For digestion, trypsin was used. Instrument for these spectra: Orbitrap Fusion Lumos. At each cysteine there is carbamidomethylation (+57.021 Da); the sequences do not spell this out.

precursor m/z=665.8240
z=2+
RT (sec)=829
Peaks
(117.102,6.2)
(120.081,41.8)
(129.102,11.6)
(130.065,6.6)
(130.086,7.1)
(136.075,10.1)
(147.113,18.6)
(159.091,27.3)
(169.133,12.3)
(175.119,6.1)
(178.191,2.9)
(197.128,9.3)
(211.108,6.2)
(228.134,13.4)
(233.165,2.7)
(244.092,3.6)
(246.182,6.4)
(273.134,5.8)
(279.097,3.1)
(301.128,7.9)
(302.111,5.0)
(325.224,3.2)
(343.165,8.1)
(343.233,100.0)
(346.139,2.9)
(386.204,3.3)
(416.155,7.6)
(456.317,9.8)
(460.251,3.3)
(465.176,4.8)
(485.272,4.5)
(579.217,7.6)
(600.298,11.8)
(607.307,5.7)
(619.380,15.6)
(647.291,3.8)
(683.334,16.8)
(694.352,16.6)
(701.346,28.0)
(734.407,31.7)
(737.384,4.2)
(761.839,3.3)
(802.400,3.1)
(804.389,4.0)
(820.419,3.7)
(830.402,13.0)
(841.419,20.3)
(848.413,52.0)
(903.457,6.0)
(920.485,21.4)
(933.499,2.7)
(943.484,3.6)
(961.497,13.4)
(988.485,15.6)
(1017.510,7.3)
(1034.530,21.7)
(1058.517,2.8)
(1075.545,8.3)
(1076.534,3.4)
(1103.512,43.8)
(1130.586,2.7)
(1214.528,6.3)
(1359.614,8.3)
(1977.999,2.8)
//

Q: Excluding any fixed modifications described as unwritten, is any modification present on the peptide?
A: No modification to report.

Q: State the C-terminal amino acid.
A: Arginine, symbol R.

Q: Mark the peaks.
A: 1103.512 -> y9, 120.081 -> imm F, 841.419 -> y7, 694.352 -> y6, 988.485 -> y8, 228.134 -> b2, 343.165 -> b3, 211.108 -> b2-NH3, 175.119 -> y1, 460.251 -> y4

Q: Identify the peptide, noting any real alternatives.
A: VQDFFSFAVDR 99%

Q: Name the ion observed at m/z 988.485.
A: m/z 988.485 is due to y8, that is, the last 8 residues (FFSFAVDR), charge 1+.

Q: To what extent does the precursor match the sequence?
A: Since the calculated m/z is 665.8250, the error works out to -1.4 ppm.